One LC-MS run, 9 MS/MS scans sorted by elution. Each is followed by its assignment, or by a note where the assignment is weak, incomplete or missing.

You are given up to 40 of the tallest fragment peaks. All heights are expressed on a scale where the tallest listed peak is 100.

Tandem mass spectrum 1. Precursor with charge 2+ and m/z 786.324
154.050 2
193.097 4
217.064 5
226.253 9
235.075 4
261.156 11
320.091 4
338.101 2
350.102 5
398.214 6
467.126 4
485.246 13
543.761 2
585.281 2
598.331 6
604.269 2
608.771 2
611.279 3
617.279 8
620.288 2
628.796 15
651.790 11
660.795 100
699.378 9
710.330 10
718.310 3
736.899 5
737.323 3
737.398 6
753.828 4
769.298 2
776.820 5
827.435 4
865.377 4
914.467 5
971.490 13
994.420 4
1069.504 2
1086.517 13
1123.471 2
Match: GYNNEEFNNNN(deam)NK (prob. 35%); alternatively GYNNEEFNN(deam)NNNK (prob. 25%); alternatively GYNNEEFNNN(deam)NNK (prob. 25%)
Labelled peaks under the best match: y2 = 261.156, y8 = 994.420, y7 = 865.377, a2 = 193.097, y6 = 718.310, y9 = 1123.471, y5 = 604.269

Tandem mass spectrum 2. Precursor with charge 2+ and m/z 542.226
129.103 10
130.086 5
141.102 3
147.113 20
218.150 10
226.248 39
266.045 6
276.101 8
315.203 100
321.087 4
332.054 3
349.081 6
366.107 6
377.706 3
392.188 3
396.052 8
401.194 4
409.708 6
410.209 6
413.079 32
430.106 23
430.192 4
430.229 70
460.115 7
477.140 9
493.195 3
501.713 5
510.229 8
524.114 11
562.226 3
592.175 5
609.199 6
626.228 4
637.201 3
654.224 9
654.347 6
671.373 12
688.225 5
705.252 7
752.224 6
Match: C(triox)NM(ox)QIDPAK (prob. 85%)
Labelled peaks: y3 = 315.203, y4 = 430.229, b3 = 413.079, y1 = 147.113, y6 = 671.373, b4-NH3 = 524.114, y1-H2O = 129.103, y2 = 218.150, b5 = 654.224, b4-CH4SO = 477.140, prec-CH4SO 2+ = 510.229, b3-NH3 = 396.052, int M(ox)Q = 276.101, b6-CH4SO = 705.252, b2 = 266.045, b3-CH4SO = 349.081, y7 2+ 13C = 410.209, y7 2+ = 409.708, y6-NH3 = 654.347, b6-NH3 = 752.224, y1-NH3 = 130.086, y7-NH3 2+ = 401.194, a5 = 626.228, y7-CH4SO 2+ = 377.706, b5-NH3 = 637.201

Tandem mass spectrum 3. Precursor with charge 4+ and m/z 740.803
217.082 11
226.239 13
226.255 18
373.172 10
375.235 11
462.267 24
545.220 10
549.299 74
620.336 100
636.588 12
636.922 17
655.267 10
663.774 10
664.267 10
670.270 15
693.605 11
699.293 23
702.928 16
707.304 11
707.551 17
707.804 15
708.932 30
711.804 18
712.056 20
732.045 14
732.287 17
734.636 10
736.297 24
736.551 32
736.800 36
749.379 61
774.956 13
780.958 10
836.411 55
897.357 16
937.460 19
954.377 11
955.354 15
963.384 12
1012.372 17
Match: KEN(deam)GDHKEEEEATS(ph)DENTSEASSSLR (prob. 90%)
Labelled peaks: y6 = 620.336, y5 = 549.299, y7 = 749.379, y8 = 836.411, prec-NH3 4+ 13C = 736.800, prec-NH3 4+ = 736.551, b18 3+ = 708.932, y4 = 462.267, prec-H2O 4+ = 736.297, b12 2+ = 699.293, y9 = 937.460, b17 2+ = 1012.372, b16 2+ = 955.354, b17-H3PO4 2+ = 963.384, y3 = 375.235, int SE = 217.082, b6-H2O = 664.267, b11 2+ = 663.774, b5 = 545.220, b3 = 373.172, b11-NH3 2+ = 655.267, b20 3+ = 780.958

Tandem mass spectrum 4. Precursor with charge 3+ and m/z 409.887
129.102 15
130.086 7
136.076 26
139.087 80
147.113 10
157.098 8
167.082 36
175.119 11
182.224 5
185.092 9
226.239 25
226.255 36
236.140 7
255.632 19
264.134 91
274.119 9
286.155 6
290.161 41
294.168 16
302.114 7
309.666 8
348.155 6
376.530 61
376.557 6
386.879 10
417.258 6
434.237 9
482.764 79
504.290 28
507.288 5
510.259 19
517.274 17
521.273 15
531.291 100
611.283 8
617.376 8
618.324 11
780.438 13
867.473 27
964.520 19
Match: S(-h2o)PPPSYLSNKR (prob. 90%)
Labelled peaks: y9 2+ = 531.291, b3 = 264.134, a2 = 139.087, y8 2+ = 482.764, b2 = 167.082, y4 = 504.290, y7 = 867.473, imm Y = 136.076, y8 = 964.520, y6 = 780.438, y1 = 175.119, y10 3+ = 386.879, int PS = 185.092, y7 2+ = 434.237, b6 = 611.283, y5 = 617.376, int PS-CO = 157.098, a3 = 236.140, y3 = 417.258, int PSY = 348.155

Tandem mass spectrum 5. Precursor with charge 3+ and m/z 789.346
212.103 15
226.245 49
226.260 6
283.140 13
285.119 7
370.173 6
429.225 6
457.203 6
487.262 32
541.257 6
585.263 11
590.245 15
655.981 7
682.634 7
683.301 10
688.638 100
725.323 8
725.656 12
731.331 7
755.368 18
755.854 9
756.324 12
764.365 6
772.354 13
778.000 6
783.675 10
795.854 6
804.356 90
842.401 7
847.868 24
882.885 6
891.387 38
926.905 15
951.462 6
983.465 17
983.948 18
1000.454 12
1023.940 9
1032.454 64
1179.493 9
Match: SSQPNASSPPPHPPM(ox)PSS(ph)PSQR (prob. 60%); alternatively SSQPNASSPPPHPPM(ox)PS(ph)SPSQR (prob. 30%)
Labelled peaks under the best match: y19 3+ = 688.638, y14 2+ = 804.356, y19 2+ = 1032.454, y16 2+ = 891.387, y4 = 487.262, y15 2+ = 847.868, y14-H3PO4 2+ = 755.368, y19-H3PO4 2+ = 983.465, y17 2+ = 926.905, y10 2+ = 590.245, int PN = 212.103, y14-CH4SO 2+ = 772.354, int PNA = 283.140, y19-CH4SO 2+ = 1000.454, b6 = 585.263, prec-NH3 3+ = 783.675, y19-NH3 2+ = 1023.940, y10 = 1179.493, y16-H3PO4 2+ = 842.401, b3-H2O = 285.119, int PPPH = 429.225, int PNAS = 370.173, int PNASS = 457.203, y10-H3PO4 2+ = 541.257

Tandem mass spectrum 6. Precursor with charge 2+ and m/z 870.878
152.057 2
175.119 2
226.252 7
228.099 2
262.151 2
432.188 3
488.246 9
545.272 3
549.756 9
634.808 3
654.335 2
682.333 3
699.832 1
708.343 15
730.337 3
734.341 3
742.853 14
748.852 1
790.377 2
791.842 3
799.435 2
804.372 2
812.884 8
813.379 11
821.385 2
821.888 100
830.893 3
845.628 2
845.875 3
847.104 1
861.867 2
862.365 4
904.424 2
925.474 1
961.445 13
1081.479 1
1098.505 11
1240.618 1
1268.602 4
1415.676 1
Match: SAS(ph)FGIHGNNNNSVSR (prob. 98%)
Labelled peaks: prec-H3PO4 2+ = 821.888, y13 2+ = 708.343, y14-H3PO4 2+ = 742.853, y9 = 961.445, y10 = 1098.505, y10 2+ = 549.756, prec-NH3 2+ = 862.365, y12 = 1268.602, b6-H3PO4 = 545.272, y12 2+ = 634.808, y14 2+ = 791.842, b7-H3PO4 = 682.333, b5-H3PO4 = 432.188, prec-H2O 2+ = 861.867, y8 = 904.424, b3-H3PO4 = 228.099, y1 = 175.119, y2 = 262.151, y7 = 790.377, b11-H3PO4 = 1081.479, y13-NH3 2+ = 699.832, y13 = 1415.676

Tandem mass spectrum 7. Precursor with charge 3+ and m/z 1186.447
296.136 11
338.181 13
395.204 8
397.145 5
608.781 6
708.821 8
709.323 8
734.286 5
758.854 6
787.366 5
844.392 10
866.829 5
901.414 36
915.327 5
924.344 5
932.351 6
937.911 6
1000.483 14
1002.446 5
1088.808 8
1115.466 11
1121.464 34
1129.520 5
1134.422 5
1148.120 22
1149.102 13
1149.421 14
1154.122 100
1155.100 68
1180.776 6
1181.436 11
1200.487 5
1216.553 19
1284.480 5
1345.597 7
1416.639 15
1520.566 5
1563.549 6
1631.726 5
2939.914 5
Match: ASHVS(ph)TAT(ph)DEGS(ph)TAENEDVAESEVGGGSSSNHAK (prob. 35%); alternatively ASHVS(ph)TATDEGS(ph)T(ph)AENEDVAESEVGGGSSSNHAK (prob. 15%); alternatively ASHVS(ph)TAT(ph)DEGST(ph)AENEDVAESEVGGGSSSNHAK (prob. 15%); alternatively ASHVS(ph)T(ph)ATDEGS(ph)TAENEDVAESEVGGGSSSNHAK (prob. 5%)
Labelled peaks under the best match: y10 = 901.414, y13 = 1216.553, y15 = 1416.639, y11 = 1000.483, y3-NH3 = 338.181, b3 = 296.136, y9 = 844.392, y15 2+ 13C = 709.323, y15 2+ = 708.821, b4 = 395.204, y14 = 1345.597, prec-NH3 3+ = 1180.776, b9-H3PO4 = 932.351, y13 2+ = 608.781, y12 = 1129.520, b7 = 734.286, y8 = 787.366

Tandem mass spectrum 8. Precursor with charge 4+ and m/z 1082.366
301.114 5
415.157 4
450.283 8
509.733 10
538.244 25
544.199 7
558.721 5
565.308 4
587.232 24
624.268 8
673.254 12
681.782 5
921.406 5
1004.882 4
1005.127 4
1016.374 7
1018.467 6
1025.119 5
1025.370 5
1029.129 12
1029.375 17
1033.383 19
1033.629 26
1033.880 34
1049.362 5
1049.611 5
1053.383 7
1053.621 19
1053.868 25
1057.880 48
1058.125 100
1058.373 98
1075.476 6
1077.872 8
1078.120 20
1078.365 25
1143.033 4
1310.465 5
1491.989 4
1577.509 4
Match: DGQNEELDDGNHERGS(ph)ES(ph)GDGDDYDDGDGPGS(ph)DDDKFR (prob. 30%); alternatively DGQNEELDDGNHERGS(ph)ESGDGDDY(ph)DDGDGPGS(ph)DDDKFR (prob. 25%); alternatively DGQNEELDDGNHERGSES(ph)GDGDDY(ph)DDGDGPGS(ph)DDDKFR (prob. 15%)
Labelled peaks under the best match: prec-H3PO4 4+ 13C = 1058.125, prec-H3PO4 4+ 13C2 = 1058.373, prec-H3PO4 4+ = 1057.880, y10-H3PO4 2+ = 538.244, prec-H2O 4+ 13C2 = 1078.365, y10 2+ = 587.232, prec-H2O 4+ 13C = 1078.120, y9-H3PO4 2+ = 509.733, y12-H3PO4 2+ = 624.268, y3 = 450.283, prec-H2O 4+ = 1077.872, b5 = 544.199, b9 = 1016.374, y10-H3PO4 = 1075.476, y9-H3PO4 = 1018.467, b3 = 301.114, y8-H3PO4 = 921.406, y9 2+ = 558.721, y13-H3PO4 2+ = 681.782, b4 = 415.157, b28 2+ = 1577.509, y4 = 565.308

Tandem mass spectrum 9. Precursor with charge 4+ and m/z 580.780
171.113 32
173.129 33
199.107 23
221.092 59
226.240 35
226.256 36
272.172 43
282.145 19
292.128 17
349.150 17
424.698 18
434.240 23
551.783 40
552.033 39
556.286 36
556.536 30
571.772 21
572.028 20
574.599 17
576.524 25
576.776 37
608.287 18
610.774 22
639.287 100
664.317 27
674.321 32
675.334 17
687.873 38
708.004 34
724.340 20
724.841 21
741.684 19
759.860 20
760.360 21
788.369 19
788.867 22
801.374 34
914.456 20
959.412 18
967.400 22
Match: PTT(ph)PTHGSSPIHLLHNFNNR (prob. 50%); alternatively PTTPTHGSS(ph)PIHLLHNFNNR (prob. 20%); alternatively PTTPTHGS(ph)SPIHLLHNFNNR (prob. 10%); alternatively PTTPT(ph)HGSSPIHLLHNFNNR (prob. 5%)
Labelled peaks under the best match: y11 2+ = 687.873, prec-NH3 4+ 13C = 576.776, prec-H3PO4 4+ = 556.286, y18 3+ = 708.004, y6 = 801.374, a2 = 171.113, b7-H3PO4 = 674.321, prec-H3PO4 4+ 13C = 556.536, y5 = 664.317, prec-NH3 4+ = 576.524, b2 = 199.107, b14 2+ = 760.360, y7 = 914.456, b3-H3PO4 = 282.145, y19 3+ = 741.684, b9-H3PO4 2+ = 424.698

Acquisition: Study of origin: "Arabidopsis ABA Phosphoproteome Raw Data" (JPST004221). The sample material stems from Arabidopsis thaliana. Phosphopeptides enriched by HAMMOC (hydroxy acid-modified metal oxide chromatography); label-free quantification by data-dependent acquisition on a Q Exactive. Sample details: strain: Col-0; genotype: wild type; material: root; treatment: abscisic acid (ABA); dose: 50 µM; time: 0 min; extract: phosphopeptide enrichment (HAMMOC). Enzymatic digestion was performed using trypsin. Instrument: Q Exactive; fragmentation: HCD.